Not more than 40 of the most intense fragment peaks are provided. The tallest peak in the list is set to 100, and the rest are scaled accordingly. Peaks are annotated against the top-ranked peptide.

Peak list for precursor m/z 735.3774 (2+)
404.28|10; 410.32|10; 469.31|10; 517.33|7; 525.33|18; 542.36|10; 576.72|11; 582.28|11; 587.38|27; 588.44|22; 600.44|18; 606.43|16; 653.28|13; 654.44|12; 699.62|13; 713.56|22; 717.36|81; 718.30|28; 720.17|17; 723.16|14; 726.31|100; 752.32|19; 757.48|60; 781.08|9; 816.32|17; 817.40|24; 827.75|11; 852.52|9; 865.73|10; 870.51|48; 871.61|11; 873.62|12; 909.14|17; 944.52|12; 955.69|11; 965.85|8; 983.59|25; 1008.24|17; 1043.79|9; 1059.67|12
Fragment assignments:
ion	m/z
y(3)	404.28
y(4)	517.33
y(6)	717.36
y(6) iso1	718.30
prec-18^2+	726.31
y(7)	816.32
y(8)	944.52
y(9)	1059.67
First choice: [Gln->pyro-Glu]-QGLEDQVEALKEK (very strong, 99%)
Molecular formula: C63H104N16O24; Matched intensity: 33%; Bond coverage: 6 of 12; Taxon: Staphylococcus aureus; Neutral mass: 1468.740 Da; Order not fixed by the main ion series: Q1-E4, E8-A9, K11-K13

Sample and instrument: This one is from Staphylococcus aureus subsp. aureus str. Newman. Recorded for this sample: strain: Newman; material: cells; medium: chemically defined medium without methionine; treatment: methionine addition after methionine deprivation; dose: 10 mM methionine. The proteins underwent trypsin digestion. Fragment masses are of low resolution, good to about 0.5 m/z.